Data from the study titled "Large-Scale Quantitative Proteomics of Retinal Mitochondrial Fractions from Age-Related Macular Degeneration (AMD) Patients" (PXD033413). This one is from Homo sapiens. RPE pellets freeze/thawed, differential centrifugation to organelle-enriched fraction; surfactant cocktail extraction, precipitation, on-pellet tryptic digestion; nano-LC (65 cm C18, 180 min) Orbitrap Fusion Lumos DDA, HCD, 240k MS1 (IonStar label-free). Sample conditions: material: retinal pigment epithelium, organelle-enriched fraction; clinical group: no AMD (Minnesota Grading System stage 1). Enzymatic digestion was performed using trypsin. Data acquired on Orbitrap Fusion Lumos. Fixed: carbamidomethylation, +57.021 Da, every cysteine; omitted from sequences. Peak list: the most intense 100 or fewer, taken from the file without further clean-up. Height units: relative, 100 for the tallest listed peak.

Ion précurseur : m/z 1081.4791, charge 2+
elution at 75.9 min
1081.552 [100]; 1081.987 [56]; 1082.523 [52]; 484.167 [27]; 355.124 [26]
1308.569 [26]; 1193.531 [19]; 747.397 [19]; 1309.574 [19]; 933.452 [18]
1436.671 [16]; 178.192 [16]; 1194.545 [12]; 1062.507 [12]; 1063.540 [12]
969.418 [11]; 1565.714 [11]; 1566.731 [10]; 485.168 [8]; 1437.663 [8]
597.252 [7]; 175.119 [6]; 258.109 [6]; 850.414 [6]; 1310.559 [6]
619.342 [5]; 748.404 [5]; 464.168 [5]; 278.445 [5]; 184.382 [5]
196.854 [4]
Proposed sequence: [-17.0265]-QDQELEKDMEADQTTLER
Conf.: confident
Alternatives: none in contention
Elemental formula: C87H140N24O38S
Theoretical neutral mass: 2160.9481 Da
Mass error: -2.1 ppm
Share of listed intensity explained: 40%
Bonds covered: 10 of 17
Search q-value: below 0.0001
From protein: ATP-binding cassette sub-family C member 9 (ABCC9, O60706)
Position in protein: 917-934
Taxon: Homo sapiens
Measured neutral mass: 2160.944 Da
Residues the ladder does not order: Q1-Q3, E10-D12, T14-E17
Marked peaks:
175.12: y1
258.11: internal QE
355.12: b3
484.17: b4
485.17: b4 M+1
597.25: b5
619.34: y5
747.40: y6
748.40: y6 M+1
969.42: b8
1062.51: y9
1308.57: y11
1309.57: y11 M+1
1436.67: y12
1437.66: y12 M+1
1565.71: y13